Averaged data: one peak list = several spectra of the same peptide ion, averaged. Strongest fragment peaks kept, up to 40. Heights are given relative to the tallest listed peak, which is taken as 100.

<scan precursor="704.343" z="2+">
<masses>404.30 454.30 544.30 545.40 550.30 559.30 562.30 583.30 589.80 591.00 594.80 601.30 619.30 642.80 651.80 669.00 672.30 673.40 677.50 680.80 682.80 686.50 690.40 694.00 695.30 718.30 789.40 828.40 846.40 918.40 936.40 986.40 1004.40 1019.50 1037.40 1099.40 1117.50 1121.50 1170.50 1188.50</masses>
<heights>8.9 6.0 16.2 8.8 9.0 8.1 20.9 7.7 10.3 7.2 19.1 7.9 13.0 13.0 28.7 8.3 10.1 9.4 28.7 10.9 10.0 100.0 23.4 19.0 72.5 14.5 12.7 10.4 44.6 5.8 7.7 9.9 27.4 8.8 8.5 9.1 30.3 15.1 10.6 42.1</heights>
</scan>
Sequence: EAGLTM[+15.9949]VQGTLANS (prob. 99%)
Modified residues: oxidation on M6
Chemical formula: C57H98N16O23S
Theoretical neutral mass: 1406.6711 Da
Intensity explained: 56%
Bonds covered: 8 of 13
Residues whose order the peaks leave open: E1-L4, G9-T10, N13-S14
Fragment assignments: y4 (404.30), b5-H2O (454.30), y6-H2O (544.30), y6 (562.30), b6-H2O (601.30), b6 (619.30), y7-H2O (672.30), y7 (690.40), precursor-H2O(2+) (695.30), b7 (718.30), y8 (789.40), b8-H2O (828.40), b8 (846.40), y9-H2O (918.40), y9 (936.40), b10-H2O (986.40), b10 (1004.40), y10-H2O (1019.50), y10 (1037.40), b11 (1117.50), b12-H2O (1170.50), b12 (1188.50)

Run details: The sample analysed here came from Schizosaccharomyces pombe. The technique used to fragment the peptides was CID. Expect fragment mass errors of up to 0.5 m/z.